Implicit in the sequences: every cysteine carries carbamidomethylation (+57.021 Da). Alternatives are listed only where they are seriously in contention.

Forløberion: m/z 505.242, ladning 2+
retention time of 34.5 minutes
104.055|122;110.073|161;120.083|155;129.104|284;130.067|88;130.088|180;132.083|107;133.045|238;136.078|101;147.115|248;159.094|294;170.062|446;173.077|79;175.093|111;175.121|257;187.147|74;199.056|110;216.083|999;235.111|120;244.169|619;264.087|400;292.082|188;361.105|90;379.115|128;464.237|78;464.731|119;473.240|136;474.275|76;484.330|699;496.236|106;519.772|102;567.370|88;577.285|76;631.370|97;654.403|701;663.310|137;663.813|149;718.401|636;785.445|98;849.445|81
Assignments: [(175.121, "y1 +R"), (484.330, "y4 +PLV"), (631.370, "y5 +M[+15.9949]"), (718.401, "y6 +S"), (849.445, "y7 +M"), (292.082, "b2 +CM"), (379.115, "b3 +S"), (567.370, "y5-64"), (654.403, "y6-64"), (785.445, "y7-64"), (361.105, "b3-18"), (133.045, "a1"), (264.087, "a2"), (473.240, "parent-64^2+"), (496.236, "parent-18^2+"), (104.055, "M immonium")]
Proposed sequence: CMSM[+15.9949]PLVR [firm, 99%]
Molecular formula: C40H72N12O12S3
Theoretical neutral mass: 1008.4555 Da
Share of listed intensity explained: 45%
Bond coverage: 5 of 7
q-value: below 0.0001
Protein match: Arginine deiminase (arcA, A0AAW8RAT9)
Protein positions: 400-407
Species: Carnobacterium divergens

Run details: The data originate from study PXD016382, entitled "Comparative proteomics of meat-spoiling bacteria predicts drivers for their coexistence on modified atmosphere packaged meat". Sample details: material: bacterial cells; medium: meat simulation medium; time: exponential growth phase. The proteins underwent trypsin digestion. The peptide ions were fragmented by HCD; the mass spectrometer was Q Exactive HF-X.